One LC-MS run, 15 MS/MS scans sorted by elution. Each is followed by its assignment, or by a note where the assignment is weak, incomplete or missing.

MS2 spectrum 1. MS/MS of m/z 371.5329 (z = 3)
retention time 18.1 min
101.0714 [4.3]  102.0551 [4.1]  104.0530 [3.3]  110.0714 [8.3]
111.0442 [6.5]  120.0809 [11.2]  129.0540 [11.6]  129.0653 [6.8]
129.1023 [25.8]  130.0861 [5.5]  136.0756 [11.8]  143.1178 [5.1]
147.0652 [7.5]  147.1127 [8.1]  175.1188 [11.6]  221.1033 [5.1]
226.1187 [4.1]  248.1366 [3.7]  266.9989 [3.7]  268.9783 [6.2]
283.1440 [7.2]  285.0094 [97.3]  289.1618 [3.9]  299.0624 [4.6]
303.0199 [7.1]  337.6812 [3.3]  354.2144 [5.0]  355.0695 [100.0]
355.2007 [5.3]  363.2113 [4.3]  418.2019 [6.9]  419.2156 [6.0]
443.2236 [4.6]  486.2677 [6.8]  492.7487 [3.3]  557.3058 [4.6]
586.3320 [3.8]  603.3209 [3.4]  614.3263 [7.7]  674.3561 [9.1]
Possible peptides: {"KFYAK(cam)ENR": "75%"}
Fragment ions: 102.0551 (imm E), 120.0809 (imm F), 136.0756 (imm Y), 175.1188 (y1), 289.1618 (y2), 337.6812 (y5++), 418.2019 (y3), 419.2156 (y6++), 492.7487 (y7++), 603.3209 (y4), 674.3561 (y5)

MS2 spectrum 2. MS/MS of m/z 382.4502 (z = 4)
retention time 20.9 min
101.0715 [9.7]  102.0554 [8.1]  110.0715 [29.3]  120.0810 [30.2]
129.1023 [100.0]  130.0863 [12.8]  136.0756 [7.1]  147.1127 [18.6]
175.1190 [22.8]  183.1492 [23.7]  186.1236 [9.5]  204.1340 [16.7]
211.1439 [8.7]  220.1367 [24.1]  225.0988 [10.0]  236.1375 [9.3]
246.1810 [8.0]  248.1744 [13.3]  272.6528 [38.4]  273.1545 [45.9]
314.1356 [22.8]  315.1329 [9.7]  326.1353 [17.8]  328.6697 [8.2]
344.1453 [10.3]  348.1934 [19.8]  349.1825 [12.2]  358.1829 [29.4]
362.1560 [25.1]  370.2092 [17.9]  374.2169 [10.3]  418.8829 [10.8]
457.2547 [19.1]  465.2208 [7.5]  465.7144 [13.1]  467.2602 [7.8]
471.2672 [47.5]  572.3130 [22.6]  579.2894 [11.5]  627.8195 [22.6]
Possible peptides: {"SGKPPLQN(deam)NEKEGK": "30%", "SGKPPLQNN(deam)EKEGK": "25%", "SGKPPLQ(deam)NNEKEGK": "10%"}
Fragment ions for the first candidate: 101.0715 (imm Q), 102.0554 (imm E), 129.1023 (y1-H2O), 130.0863 (y1-NH3), 147.1127 (y1), 186.1236 (y2-H2O), 204.1340 (y2), 273.1545 (b3), 370.2092 (b4), 418.8829 (y11+++), 465.2208 (y8-H2O++), 465.7144 (y8-NH3++), 467.2602 (b5), 579.2894 (y10++), 627.8195 (y11++)

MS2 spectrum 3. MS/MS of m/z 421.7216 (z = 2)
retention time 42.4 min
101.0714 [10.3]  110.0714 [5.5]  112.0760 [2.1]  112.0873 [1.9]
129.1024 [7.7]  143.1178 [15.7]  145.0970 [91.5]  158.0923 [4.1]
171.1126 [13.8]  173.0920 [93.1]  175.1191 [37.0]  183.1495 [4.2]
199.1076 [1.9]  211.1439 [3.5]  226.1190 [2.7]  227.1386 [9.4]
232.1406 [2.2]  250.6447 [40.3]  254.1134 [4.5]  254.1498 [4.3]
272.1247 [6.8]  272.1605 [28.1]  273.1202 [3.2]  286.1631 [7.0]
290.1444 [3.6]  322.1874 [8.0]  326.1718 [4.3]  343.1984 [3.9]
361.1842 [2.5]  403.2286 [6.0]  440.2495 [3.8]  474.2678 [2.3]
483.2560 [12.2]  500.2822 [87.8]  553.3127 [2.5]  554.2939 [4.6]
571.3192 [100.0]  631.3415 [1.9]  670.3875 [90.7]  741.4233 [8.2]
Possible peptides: {"(fo)-KDPLEGR": "55%"}
Fragment ions: 112.0873 (imm R-NH3), 129.1024 (a1), 158.0923 (y1-NH3), 175.1191 (y1), 232.1406 (y2), 254.1134 (b2-H2O), 272.1247 (b2), 286.1631 (y5++), 326.1718 (int DPL), 361.1842 (y3), 474.2678 (y4), 553.3127 (y5-H2O), 554.2939 (y5-NH3), 571.3192 (y5)

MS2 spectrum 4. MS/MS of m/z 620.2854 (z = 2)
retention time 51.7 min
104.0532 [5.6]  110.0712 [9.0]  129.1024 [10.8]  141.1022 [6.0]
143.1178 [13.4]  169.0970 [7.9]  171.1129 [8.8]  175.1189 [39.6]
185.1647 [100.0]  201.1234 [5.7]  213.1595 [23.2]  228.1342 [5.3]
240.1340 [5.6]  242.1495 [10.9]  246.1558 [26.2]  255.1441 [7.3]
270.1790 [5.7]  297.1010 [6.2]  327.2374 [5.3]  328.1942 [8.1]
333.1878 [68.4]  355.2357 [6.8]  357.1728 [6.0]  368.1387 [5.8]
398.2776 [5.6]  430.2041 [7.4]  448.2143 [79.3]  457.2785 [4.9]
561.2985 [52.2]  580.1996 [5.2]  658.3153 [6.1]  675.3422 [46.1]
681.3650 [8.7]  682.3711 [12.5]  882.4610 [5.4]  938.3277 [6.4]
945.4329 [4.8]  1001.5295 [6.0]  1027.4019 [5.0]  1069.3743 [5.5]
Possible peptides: {"VIGSGC(triox)NLDSAR": "85%"}
Modified residues: trioxidation on C6
Error: +0.1 ppm
Fragment ions: 143.1178 (int IG-CO), 171.1129 (int IG), 175.1189 (y1), 185.1647 (a2), 213.1595 (b2), 228.1342 (int NL), 246.1558 (y2), 270.1790 (b3), 333.1878 (y3), 430.2041 (y4-H2O), 448.2143 (y4), 561.2985 (y5), 658.3153 (y6-NH3), 675.3422 (y6), 1027.4019 (y10)

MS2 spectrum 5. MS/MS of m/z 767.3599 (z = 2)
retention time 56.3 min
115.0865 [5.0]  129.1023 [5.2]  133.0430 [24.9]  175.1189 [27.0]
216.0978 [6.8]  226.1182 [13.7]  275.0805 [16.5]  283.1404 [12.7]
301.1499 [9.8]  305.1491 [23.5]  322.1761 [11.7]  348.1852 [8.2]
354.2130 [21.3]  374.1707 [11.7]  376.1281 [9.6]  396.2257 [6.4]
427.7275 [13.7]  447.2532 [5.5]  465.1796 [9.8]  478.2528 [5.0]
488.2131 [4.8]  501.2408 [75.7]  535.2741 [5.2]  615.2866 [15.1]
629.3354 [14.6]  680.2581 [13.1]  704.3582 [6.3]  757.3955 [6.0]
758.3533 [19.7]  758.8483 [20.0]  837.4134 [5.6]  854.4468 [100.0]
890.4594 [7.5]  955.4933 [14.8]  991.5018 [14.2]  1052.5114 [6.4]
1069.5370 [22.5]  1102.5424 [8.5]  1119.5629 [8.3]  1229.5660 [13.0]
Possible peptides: {"(fo)-YLC(cam)NTPQKPNDR": "85%"}
Modified residues: formylation on the N-terminus and carbamidomethylation on C3
Error: +0.7 ppm
Fragment ions: 133.0430 (imm C(cam)), 175.1189 (y1), 216.0978 (int NT), 226.1182 (int PQ), 275.0805 (int C(cam)N), 305.1491 (b2), 354.2130 (int PQK), 376.1281 (int C(cam)NT), 427.7275 (y7++), 465.1796 (b3), 478.2528 (y8++), 501.2408 (y4), 535.2741 (y9++), 615.2866 (y10++), 629.3354 (y5), 757.3955 (y6), 758.3533 (precursor-H2O++), 758.8483 (precursor-NH3++), 837.4134 (y7-NH3), 854.4468 (y7), 955.4933 (y8), 1052.5114 (y9-NH3), 1069.5370 (y9), 1229.5660 (y10)

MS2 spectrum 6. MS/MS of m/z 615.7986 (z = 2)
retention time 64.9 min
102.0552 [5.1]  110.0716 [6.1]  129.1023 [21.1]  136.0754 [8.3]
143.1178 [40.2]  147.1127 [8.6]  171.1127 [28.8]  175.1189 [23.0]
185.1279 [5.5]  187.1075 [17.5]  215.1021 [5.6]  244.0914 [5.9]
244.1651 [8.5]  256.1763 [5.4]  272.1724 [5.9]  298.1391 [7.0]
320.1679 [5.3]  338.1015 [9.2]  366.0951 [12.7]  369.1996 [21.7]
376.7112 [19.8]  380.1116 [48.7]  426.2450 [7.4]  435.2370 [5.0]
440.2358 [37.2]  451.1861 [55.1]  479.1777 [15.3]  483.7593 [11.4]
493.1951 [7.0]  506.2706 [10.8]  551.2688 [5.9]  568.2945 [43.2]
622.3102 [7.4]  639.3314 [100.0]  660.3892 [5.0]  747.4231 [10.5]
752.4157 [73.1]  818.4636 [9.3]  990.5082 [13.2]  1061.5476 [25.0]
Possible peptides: {"LC(triox)DVLAQAGHR": "90%"}
Modified residues: trioxidation on C2
Error: +0.3 ppm
Fragment ions: 110.0716 (imm H), 175.1189 (y1), 185.1279 (int LA), 187.1075 (int DV-CO), 215.1021 (int DV), 320.1679 (y6++), 366.0951 (int C(triox)DV), 369.1996 (y3), 376.7112 (y7++), 380.1116 (b3), 426.2450 (y8++), 440.2358 (y4), 451.1861 (a4), 479.1777 (b4), 483.7593 (y9++), 551.2688 (y5-NH3), 568.2945 (y5), 622.3102 (y6-NH3), 639.3314 (y6), 752.4157 (y7)

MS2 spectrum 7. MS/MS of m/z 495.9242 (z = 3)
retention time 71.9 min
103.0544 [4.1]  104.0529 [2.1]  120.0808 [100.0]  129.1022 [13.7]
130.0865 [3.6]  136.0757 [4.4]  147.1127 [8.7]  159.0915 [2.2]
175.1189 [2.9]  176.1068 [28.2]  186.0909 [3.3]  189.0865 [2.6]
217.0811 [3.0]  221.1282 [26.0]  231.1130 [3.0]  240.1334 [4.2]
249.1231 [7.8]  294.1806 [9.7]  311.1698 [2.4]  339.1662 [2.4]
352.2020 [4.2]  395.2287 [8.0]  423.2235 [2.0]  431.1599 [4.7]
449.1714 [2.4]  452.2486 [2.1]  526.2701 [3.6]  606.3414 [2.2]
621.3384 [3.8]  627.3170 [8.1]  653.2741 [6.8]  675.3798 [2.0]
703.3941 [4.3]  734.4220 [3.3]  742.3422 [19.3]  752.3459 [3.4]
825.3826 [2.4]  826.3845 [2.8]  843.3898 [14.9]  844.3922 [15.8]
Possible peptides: {"AN(-nh3)VAKPGLVDDFEK": "30%"}
Fragment ions: 120.0808 (imm F), 129.1022 (y1-H2O), 130.0865 (y1-NH3), 147.1127 (y1), 240.1334 (a3), 311.1698 (b7++), 339.1662 (b4), 423.2235 (y3), 621.3384 (b7), 653.2741 (y5), 734.4220 (b8), 752.3459 (y6)

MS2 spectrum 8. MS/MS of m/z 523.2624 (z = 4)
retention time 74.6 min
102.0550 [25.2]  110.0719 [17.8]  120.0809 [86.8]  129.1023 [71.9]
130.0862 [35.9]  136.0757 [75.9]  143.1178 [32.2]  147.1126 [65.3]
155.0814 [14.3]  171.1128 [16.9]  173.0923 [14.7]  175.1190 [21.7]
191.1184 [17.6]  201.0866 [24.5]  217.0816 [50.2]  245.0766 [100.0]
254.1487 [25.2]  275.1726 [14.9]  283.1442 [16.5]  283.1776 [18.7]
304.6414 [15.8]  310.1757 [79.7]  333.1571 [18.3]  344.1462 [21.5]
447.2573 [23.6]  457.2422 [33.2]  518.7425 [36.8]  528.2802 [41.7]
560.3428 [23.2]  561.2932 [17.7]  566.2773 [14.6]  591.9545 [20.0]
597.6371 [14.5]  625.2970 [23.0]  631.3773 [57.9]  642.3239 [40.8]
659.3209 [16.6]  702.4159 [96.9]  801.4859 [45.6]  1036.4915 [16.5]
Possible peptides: {"EAVPK(cam)M(ox)YKEEGLNAFYK": "15%", "EAVPKM(ox)YK(cam)EEGLNAFYK": "10%"}
Fragment ions for the first candidate: 102.0550 (a1), 120.0809 (imm F), 129.1023 (y1-H2O), 130.0862 (y1-NH3), 136.0757 (imm Y), 143.1178 (int AV-CO), 147.1126 (y1), 171.1128 (int AV), 173.0923 (a2), 201.0866 (b2), 283.1776 (int PK(cam)), 310.1757 (y2), 333.1571 (int K(cam)M(ox)), 457.2422 (y3), 528.2802 (y4), 566.2773 (b9-H2O++), 625.2970 (y5-NH3), 642.3239 (y5)

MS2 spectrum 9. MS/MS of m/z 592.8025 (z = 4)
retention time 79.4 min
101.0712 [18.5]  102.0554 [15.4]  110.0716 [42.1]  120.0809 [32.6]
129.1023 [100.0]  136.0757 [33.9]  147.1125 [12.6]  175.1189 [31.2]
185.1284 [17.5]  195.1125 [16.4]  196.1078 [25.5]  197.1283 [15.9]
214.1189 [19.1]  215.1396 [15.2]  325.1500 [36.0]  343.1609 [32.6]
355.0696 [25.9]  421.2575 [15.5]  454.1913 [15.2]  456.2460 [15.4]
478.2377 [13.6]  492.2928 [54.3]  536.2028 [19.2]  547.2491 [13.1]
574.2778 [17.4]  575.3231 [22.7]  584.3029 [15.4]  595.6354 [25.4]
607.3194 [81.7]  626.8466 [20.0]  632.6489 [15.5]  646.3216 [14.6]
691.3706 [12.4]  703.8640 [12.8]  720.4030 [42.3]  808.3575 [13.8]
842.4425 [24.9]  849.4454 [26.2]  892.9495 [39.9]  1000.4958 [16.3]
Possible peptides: {"(fo)-GKELQPGSHVQSDKEIDAFVR": "75%", "GK(fo)ELQPGSHVQSDKEIDAFVR": "10%"}
Fragment ions for the first candidate: 101.0712 (imm Q), 102.0554 (imm E), 110.0716 (imm H), 120.0809 (imm F), 175.1189 (y1), 196.1078 (b2-H2O), 214.1189 (b2), 325.1500 (b3-H2O), 343.1609 (b3), 421.2575 (y3), 456.2460 (b4), 478.2377 (int PGSHV), 492.2928 (y4), 584.3029 (b5), 595.6354 (y16+++), 607.3194 (y5), 703.8640 (y12++), 720.4030 (y6), 849.4454 (y7), 892.9495 (y16++)

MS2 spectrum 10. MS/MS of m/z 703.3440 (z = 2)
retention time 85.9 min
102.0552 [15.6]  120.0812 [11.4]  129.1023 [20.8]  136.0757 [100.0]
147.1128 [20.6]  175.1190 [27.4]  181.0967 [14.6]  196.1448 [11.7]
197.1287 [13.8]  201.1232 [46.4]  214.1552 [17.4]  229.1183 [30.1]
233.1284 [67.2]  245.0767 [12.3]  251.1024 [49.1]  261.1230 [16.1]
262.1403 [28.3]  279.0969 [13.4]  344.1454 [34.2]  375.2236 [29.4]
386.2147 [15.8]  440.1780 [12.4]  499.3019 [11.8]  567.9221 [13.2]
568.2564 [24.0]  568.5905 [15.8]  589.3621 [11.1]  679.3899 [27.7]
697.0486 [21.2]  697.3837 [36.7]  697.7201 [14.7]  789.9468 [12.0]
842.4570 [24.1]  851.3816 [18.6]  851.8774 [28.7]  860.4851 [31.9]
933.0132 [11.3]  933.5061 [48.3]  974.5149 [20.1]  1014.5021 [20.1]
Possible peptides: {"(fo)-TSNTNGVDTILDK": "80%"}
Fragment ions: 102.0552 (a1), 129.1023 (y1-H2O), 147.1128 (y1), 262.1403 (y2), 375.2236 (y3), 589.3621 (y5), 842.4570 (y8-H2O), 974.5149 (y9)

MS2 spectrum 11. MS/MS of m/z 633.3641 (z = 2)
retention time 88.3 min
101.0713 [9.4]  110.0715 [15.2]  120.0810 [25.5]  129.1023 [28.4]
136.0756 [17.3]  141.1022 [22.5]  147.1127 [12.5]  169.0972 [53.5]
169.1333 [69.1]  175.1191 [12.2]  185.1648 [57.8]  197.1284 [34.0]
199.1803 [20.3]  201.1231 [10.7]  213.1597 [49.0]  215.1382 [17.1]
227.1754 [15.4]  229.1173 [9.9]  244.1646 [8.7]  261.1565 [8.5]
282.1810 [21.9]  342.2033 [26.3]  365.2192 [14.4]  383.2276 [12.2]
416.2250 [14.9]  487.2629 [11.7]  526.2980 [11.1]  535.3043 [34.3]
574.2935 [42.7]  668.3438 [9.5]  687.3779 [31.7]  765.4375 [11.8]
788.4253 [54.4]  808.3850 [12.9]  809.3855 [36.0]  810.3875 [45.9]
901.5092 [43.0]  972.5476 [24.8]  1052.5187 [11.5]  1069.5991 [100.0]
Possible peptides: {"PVPALTLSAGPSR": "99%"}
Modified residues: none
Error: -0.2 ppm
Fragment ions: 141.1022 (int PA-CO), 169.0972 (int PA), 169.1333 (a2), 175.1191 (y1), 197.1284 (b2), 201.1231 (int LS), 215.1382 (int LT), 282.1810 (int PAL), 365.2192 (b4), 383.2276 (int PALT), 416.2250 (y4), 487.2629 (y5), 526.2980 (y11-H2O++), 535.3043 (y11++), 574.2935 (y6), 687.3779 (y7), 788.4253 (y8), 901.5092 (y9), 972.5476 (y10), 1069.5991 (y11)

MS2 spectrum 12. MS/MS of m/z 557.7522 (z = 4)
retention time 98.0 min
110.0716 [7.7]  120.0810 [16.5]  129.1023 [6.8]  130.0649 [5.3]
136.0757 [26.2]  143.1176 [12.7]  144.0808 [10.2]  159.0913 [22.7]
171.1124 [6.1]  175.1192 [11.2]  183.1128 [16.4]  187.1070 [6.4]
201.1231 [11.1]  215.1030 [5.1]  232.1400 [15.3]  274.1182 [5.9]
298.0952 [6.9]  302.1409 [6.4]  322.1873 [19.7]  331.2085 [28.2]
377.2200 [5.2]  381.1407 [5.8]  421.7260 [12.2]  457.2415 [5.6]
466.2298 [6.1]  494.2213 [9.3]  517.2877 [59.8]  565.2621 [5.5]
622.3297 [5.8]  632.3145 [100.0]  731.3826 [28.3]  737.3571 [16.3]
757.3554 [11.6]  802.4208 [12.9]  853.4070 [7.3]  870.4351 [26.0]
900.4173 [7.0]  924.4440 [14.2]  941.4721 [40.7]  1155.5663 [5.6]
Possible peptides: {"EVVC(cam)HPSAWDFYN(deam)GKDFR": "90%"}
Modified residues: carbamidomethylation on C4 and deamidation on N13
Error: +0.2 ppm
Fragment ions: 110.0716 (imm H), 120.0810 (imm F), 136.0757 (imm Y), 159.0913 (imm W), 175.1192 (y1), 201.1231 (a2), 322.1873 (y2), 494.2213 (int VC(cam)HP), 622.3297 (y5), 737.3571 (y6), 900.4173 (y7)

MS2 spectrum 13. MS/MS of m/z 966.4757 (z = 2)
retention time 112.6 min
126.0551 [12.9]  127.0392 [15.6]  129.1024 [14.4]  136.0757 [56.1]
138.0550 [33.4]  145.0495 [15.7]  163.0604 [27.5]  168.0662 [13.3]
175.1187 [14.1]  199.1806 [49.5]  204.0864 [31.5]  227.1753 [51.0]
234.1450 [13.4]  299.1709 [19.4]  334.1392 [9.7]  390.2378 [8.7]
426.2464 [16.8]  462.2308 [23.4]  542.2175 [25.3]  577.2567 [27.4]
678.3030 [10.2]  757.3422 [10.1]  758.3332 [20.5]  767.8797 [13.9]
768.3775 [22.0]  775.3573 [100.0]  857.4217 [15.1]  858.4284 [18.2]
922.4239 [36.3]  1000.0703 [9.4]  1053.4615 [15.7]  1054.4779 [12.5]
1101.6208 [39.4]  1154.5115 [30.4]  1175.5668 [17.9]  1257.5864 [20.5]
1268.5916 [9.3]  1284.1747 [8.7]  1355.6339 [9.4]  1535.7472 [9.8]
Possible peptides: {"LIYSTSLTMFPTN(deam)NNSK": "90%", "LIYSTSLTMFPTNNN(deam)SK": "5%"}
Modified residues: deamidation on N13
Error: +1.1 ppm
Fragment ions for the first candidate: 129.1024 (y1-H2O), 136.0757 (imm Y), 199.1806 (a2), 227.1753 (b2), 234.1450 (y2), 390.2378 (b3), 462.2308 (y4), 542.2175 (int PTN(deam)NN), 577.2567 (y5), 678.3030 (y6), 757.3422 (y7-H2O), 758.3332 (y7-NH3), 775.3573 (y7), 922.4239 (y8), 1053.4615 (y9), 1154.5115 (y10)

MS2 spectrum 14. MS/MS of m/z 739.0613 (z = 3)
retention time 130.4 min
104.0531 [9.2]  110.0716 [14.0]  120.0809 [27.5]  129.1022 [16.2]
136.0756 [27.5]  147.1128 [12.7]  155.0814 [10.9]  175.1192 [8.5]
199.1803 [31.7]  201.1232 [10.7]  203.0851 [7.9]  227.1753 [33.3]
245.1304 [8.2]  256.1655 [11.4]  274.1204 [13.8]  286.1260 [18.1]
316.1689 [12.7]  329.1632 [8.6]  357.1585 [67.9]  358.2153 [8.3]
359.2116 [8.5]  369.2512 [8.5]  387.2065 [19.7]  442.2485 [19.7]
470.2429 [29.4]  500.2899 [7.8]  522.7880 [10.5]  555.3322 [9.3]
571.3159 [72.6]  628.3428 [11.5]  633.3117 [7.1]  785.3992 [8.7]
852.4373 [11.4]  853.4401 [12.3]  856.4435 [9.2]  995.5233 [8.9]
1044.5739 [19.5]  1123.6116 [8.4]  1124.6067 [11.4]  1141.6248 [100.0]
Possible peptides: none found

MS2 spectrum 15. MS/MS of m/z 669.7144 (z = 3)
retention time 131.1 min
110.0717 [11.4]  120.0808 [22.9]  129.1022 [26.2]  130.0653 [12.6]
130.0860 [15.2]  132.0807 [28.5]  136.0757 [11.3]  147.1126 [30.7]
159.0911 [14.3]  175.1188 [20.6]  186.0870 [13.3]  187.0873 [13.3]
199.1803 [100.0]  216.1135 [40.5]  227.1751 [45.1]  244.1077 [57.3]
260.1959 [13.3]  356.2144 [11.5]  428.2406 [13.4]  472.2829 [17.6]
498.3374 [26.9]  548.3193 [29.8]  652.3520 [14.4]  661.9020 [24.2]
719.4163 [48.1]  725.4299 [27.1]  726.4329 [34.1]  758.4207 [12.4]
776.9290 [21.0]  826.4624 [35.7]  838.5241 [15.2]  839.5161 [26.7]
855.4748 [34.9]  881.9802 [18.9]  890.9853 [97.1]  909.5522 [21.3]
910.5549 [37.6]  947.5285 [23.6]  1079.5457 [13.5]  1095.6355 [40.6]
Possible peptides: {"LLEVDN(deam)RVVLPMELPIR": "98%"}
Modified residues: deamidation on N6
Error: -1.0 ppm
Fragment ions: 175.1188 (y1), 199.1803 (a2), 227.1751 (b2), 356.2144 (b3), 428.2406 (y7++), 498.3374 (y4), 661.9020 (y11++), 719.4163 (y12++), 758.4207 (y6), 776.9290 (y13++), 826.4624 (y14++), 855.4748 (y7), 881.9802 (y15-H2O++), 890.9853 (y15++), 947.5285 (y16++)

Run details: Taxonomy: Mus musculus. Protease: trypsin.